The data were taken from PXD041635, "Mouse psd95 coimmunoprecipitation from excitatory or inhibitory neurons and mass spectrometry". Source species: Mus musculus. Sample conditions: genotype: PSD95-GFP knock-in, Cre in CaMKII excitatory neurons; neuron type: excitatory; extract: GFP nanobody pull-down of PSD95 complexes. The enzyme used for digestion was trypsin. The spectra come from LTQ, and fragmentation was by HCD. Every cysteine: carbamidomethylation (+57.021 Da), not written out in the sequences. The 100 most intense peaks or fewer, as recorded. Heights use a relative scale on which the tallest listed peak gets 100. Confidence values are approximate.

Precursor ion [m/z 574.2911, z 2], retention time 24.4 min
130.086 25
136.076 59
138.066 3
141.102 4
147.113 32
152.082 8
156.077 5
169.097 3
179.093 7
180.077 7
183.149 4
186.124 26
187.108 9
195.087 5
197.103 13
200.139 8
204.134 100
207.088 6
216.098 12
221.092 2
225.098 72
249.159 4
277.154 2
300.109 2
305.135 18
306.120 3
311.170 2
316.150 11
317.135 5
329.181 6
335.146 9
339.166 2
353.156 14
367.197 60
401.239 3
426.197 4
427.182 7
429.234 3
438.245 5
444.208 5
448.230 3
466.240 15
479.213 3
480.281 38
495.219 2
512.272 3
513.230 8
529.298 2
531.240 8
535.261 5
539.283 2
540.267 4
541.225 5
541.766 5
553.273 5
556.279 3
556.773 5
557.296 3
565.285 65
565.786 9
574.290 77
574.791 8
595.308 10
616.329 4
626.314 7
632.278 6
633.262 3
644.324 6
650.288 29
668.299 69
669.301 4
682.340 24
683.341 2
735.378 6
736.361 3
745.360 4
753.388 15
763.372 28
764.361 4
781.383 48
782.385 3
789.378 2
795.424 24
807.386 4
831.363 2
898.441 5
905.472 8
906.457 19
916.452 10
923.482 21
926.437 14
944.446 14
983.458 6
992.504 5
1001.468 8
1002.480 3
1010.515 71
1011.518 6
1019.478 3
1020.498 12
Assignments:
147.113 y1 +K
204.134 y2 +G
367.197 y3 +Y
480.281 y4 +L
595.308 y5 +D
682.340 y6 +S
795.424 y7 +L
923.482 y8 +Q
1010.515 y9 +S
225.098 b2 +HS
353.156 b3 +Q
466.240 b4 +L
553.273 b5 +S
668.299 b6 +D
781.383 b7 +L
944.446 b8 +Y
1001.468 b9 +G
130.086 y1-NH3
186.124 y2-H2O
187.108 y2-NH3
905.472 y8-H2O
906.457 y8-NH3
992.504 y9-H2O
207.088 b2-H2O
335.146 b3-H2O
448.230 b4-H2O
535.261 b5-H2O
650.288 b6-H2O
763.372 b7-H2O
764.361 b7-NH3
926.437 b8-H2O
983.458 b9-H2O
197.103 a2
438.245 a4
753.388 a7
916.452 a8
565.285 precursor-H2O++
574.290 precursor++
216.098 int. SQ
221.092 int. YG
249.159 int. LY-CO
277.154 int. LY
311.170 int. SQL-H2O
316.150 int. LSD
329.181 int. SQL
429.234 int. LSDL
444.208 int. QLSD
479.213 int. SDLY
136.076 imm Y
565.786 precursor-H2O++ M+1
574.791 precursor++ M+1
669.301 b6 M+1
683.341 y6 M+1
782.385 b7 M+1
1002.480 b9 M+1
1011.518 y9 M+1
Suggested sequence: HSQLSDLYGK (prob. 0.99)
Modified residues: none | Backbone bonds with an ion: 9 of 9 | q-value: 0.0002 | Order taken from the database: none